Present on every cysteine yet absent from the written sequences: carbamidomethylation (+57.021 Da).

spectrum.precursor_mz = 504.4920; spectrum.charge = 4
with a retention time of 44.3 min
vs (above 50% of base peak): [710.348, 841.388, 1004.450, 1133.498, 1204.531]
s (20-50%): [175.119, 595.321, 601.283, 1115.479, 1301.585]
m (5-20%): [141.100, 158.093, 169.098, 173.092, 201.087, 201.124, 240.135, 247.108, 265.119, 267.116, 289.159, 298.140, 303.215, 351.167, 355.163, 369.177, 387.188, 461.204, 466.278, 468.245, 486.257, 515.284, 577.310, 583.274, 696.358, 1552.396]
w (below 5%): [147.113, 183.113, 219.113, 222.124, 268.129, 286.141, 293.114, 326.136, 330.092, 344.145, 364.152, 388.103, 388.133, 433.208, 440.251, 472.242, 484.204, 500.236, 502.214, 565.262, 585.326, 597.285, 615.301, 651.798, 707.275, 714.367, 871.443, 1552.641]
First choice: EKEVDIPAEYMDEYKR
Confidence: 0.99
Also possible: n/a
PTMs: none
Molecular formula: C88H135N21O31S
Monoisotopic mass: 2013.9354 Da
Precursor error: +1.8 ppm
Backbone bonds with an ion: 13 of 15
From protein: Elongation factor G (fusA, A0A0B7GUM4)
Protein positions: 190-205
Observed mass: 2013.939 Da
What each peak is: 1004.450 y7; 841.388 y6; 1204.531 y9; 710.348 y5; 1133.498 y8; 595.321 y4; 1301.585 y10; 601.283 b5; 175.119 y1; 1115.479 y8-H2O; 169.098 int PA; 583.274 b5-H2O; 240.135 b2-H2O; 466.278 y3; 298.140 int PAE; 369.177 b3-H2O; 158.093 y1-NH3; 461.204 int PAEY; 468.245 b4-H2O; 265.119 int EY-CO; 173.092 int AE-CO; 201.087 int AE; 303.215 y2; 387.188 b3; 696.358 b6-H2O; 289.159 y4-H2O++; 577.310 y4-H2O; 486.257 b4; 344.145 int EVD; 293.114 int EY; 714.367 b6; 472.242 int KEVD; 364.152 int AEY; 707.275 int PAEYMD; 500.236 prec-NH3++++; 326.136 int EVD-H2O

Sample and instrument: Sample details: organism: Treponema phagedenis; material: cell pellet. Enzyme: trypsin. Which instrument? Q Exactive.